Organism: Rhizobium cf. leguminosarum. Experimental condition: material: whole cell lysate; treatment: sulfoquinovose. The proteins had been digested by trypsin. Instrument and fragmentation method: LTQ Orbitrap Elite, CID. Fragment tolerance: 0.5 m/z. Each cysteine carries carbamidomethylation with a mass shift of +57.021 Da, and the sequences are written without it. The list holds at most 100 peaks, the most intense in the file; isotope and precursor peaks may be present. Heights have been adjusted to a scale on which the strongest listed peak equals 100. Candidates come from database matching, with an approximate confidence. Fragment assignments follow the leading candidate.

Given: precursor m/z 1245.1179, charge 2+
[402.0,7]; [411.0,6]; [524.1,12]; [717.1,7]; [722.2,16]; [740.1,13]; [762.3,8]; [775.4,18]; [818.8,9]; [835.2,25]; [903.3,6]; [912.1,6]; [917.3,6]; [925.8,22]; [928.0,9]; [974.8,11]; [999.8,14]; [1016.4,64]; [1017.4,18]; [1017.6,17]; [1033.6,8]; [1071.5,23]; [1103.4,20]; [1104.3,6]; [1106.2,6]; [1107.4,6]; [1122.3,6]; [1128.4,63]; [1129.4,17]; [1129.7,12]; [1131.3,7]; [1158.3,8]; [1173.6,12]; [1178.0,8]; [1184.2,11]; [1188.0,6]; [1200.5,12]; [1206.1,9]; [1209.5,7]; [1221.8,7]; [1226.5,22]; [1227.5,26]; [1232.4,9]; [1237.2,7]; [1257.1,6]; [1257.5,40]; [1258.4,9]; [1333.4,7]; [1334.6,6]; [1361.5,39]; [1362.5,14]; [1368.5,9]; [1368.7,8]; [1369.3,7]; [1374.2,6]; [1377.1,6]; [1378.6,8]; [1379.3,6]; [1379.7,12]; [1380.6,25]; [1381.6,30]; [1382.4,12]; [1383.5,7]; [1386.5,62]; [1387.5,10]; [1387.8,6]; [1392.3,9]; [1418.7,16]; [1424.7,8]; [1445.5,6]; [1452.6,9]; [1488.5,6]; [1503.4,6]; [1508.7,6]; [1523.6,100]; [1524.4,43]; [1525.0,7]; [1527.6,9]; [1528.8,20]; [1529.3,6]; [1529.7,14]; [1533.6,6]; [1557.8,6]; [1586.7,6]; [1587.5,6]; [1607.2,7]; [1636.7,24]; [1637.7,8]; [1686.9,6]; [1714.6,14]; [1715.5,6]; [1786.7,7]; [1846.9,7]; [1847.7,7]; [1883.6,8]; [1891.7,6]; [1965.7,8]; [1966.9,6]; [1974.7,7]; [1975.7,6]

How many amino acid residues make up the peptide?
It has 22 residues.

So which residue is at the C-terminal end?
Arginine, i.e. R.

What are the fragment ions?
1523.6 (y13) | 1128.4 (y10) | 1386.5 (y12) | 1524.4 (y13 iso1) | 1257.5 (y11) | 1361.5 (b12) | 835.2 (b8-H2O) | 1636.7 (y14) | 1071.5 (y9) | 925.8 (y16 2+) | 1103.4 (b10) | 775.4 (y6) | 1129.4 (y10 iso1) | 722.2 (b7-H2O) | 1714.6 (b16) | 1362.5 (b12 iso1) | 740.1 (b7) | 524.1 (b5) | 1387.5 (y12 iso1) | 1368.5 (y12-H2O) | 1258.4 (y11 iso1) | 818.8 (y14 2+) | 1232.4 (b11) | 1965.7 (y17) | 762.3 (y13 2+) | 1637.7 (y14 iso1) | 1974.7 (b18) | 402.0 (y3) | 1586.7 (b15) | 1966.9 (y17 iso1) | 1715.5 (b16 iso1) | 411.0 (b4) | 1104.3 (b10 iso1) | 1975.7 (b18 iso1) | 903.3 (y7)

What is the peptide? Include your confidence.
{"(-17.03)-QGLEIDTLIHEEGPAQMEINLR": 0.99}

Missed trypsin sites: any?
It has none.

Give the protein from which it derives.
Glutamine synthetase (A4A59_20265, A0A154IJH6, Rhizobium leguminosarum), residues 222 to 243 (other genes whose proteins hold it: 3).

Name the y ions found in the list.
y3, y6, y7, y9, y10, y11, y12, y13, y14, y16 and y17.